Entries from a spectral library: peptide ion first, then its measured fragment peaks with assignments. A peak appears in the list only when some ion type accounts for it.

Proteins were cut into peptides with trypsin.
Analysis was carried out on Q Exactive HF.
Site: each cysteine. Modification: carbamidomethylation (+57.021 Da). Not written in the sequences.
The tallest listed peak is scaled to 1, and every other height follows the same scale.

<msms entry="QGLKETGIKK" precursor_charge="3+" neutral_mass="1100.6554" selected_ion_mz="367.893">
<mz>129.103 130.087 147.113 168.077 223.161 242.186 269.653 273.684 275.208 281.161 329.200 361.889 362.218 388.292 402.253 409.256 410.240 427.304 445.314 469.277 478.283 487.307 539.284 546.363 675.406 809.452</mz>
<I>1.000 0.102 0.198 0.082 0.090 0.094 0.168 0.200 0.200 0.067 0.168 0.655 0.931 0.053 0.068 0.075 0.067 0.048 0.329 0.053 0.083 0.081 0.215 0.160 0.088 0.066</I>
<annotation>"y1-H2O" "y1-NH3" "y1" "b2-H2O" "y4++" "LK internal" "b5-H2O++" "y5++" "y2" "b3-H2O" "y6-H2O++" "precursor-H2O+++" "precursor-NH3+++" "y3" "y7++" "b4-H2O" "b4-NH3" "y4-H2O" "y4" "b9-H2O++" "b9++" "y9++" "b5-NH3" "y5" "y6" "b8-H2O"</annotation>
</msms>
How sure: very high, 99%

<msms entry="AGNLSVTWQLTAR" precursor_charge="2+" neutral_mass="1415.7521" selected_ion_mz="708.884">
<mz>129.066 172.071 175.119 200.139 201.123 228.134 243.108 246.156 328.197 347.203 356.192 425.214 426.197 443.225 460.287 479.261 524.282 588.346 774.424 875.472 974.540 1043.561 1044.562 1061.572 1174.658 1175.659</mz>
<I>0.054 0.053 0.066 0.073 0.035 0.044 0.614 0.084 0.242 0.130 0.103 0.060 0.081 0.062 0.137 0.044 0.107 0.220 0.387 0.961 0.483 0.052 0.053 1.000 0.101 0.114</I>
<annotation>"b2" "GN internal" "y1" "NL-CO internal" "LS internal" "NL internal" "b3" "y2" "a4" "y3" "b4" "b5-H2O" "b5-NH3" "b5" "y4" "y8-NH3++" "b6-H2O" "y5" "y6" "y7" "y8" "y9-H2O" "y9-H2O iso1" "y9" "y10" "y10 iso1"</annotation>
</msms>
How sure: very high, 99%

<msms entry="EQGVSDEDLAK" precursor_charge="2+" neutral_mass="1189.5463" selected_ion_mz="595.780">
<mz>129.102 147.113 218.149 240.097 241.082 258.108 297.118 315.130 331.232 396.187 446.260 447.135 522.254 575.301 690.329 759.353 777.360 876.431 933.449</mz>
<I>0.246 0.060 0.101 0.287 0.042 0.063 0.297 0.037 0.073 0.044 0.068 0.047 0.052 0.098 0.186 0.040 1.000 0.102 0.531</I>
<annotation>"y1-H2O" "y1" "y2" "b2-H2O" "b2-NH3" "b2" "b3-H2O" "b3" "y3" "b4-H2O" "y4" "SDED internal" "y10-H2O++" "y5" "y6" "y7-H2O" "y7" "y8" "y9"</annotation>
</msms>
How sure: very high, 99%

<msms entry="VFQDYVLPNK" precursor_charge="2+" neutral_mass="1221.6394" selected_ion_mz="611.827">
<mz>120.081 129.102 136.075 147.112 212.102 219.149 244.092 247.143 261.155 276.133 279.097 340.197 341.181 358.207 378.165 391.160 407.154 471.291 479.753 506.224 570.359 653.289 733.422 848.449 959.481 976.507 1123.577</mz>
<I>0.396 0.182 0.072 0.070 0.092 0.542 0.085 0.202 0.068 0.117 0.054 0.054 0.101 1.000 0.105 0.080 0.059 0.323 0.208 0.062 0.106 0.052 0.176 0.418 0.219 0.369 0.079</I>
<annotation>"immonium F" "y1-H2O" "immonium Y" "y1" "PN internal" "a2" "QD internal" "b2" "y2" "FQ internal" "DY internal" "y3-H2O" "y3-NH3" "y3" "DYV internal" "FQD internal" "QDY internal" "y4" "y8-H2O++" "QDYV internal" "y5" "b5" "y6" "y7" "y8-NH3" "y8" "y9"</annotation>
</msms>
How sure: very high, 99%

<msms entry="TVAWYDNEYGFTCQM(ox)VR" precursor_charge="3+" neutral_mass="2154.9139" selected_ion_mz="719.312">
<mz>120.081 136.076 159.092 173.128 175.119 201.123 230.129 258.123 272.160 405.683 421.222 549.280 621.303 645.312 709.311 746.360 810.359 893.427 950.449 957.428 979.414 1014.448 1177.515</mz>
<I>0.589 1.000 0.193 0.991 0.256 0.440 0.139 0.217 0.293 0.223 0.185 0.434 0.150 0.282 0.675 0.461 0.855 0.151 0.560 0.248 0.162 0.753 0.210</I>
<annotation>"immonium F" "immonium Y" "immonium W" "a2" "y1" "b2" "AW-CO internal" "AW internal" "b3" "y6++" "y3" "y4" "b5" "y5-CH4SO" "y5" "y6-CH4SO" "y6" "y7-CH4SO" "y8-CH4SO" "y7" "b8" "y8" "y9"</annotation>
</msms>
How sure: very high, 99%